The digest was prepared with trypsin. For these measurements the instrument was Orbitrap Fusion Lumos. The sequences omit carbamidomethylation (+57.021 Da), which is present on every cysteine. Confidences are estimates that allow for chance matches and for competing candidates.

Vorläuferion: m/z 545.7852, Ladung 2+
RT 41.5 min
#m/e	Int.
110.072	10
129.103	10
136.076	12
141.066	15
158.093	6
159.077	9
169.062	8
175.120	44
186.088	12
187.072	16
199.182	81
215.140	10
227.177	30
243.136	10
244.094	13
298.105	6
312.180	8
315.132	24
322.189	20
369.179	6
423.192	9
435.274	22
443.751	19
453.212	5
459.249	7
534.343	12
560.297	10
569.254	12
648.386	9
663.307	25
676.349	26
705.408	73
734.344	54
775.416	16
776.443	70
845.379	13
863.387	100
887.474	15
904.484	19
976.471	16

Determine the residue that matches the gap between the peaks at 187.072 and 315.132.
Measured gap 128.060 versus residue mass 128.059: a match to glutamine (Q).

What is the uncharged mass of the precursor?
From (m/z − 1.00728) × 2 we get 1089.556 Da.

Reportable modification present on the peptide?
The answer is no.

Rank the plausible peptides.
ADQAGNVIFR (confidence 99%)

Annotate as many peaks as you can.
158.093 -> y1-NH3, 159.077 -> a2, 169.062 -> b2-H2O, 175.120 -> y1, 187.072 -> b2, 244.094 -> int. DQ, 298.105 -> b3-NH3, 315.132 -> b3, 322.189 -> y2, 435.274 -> y3, 534.343 -> y4, 648.386 -> y5, 705.408 -> y6, 776.443 -> y7, 887.474 -> y8-NH3

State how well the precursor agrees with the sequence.
-0.8 ppm, based on a calculated m/z of 545.7856.

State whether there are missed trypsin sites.
No missed sites.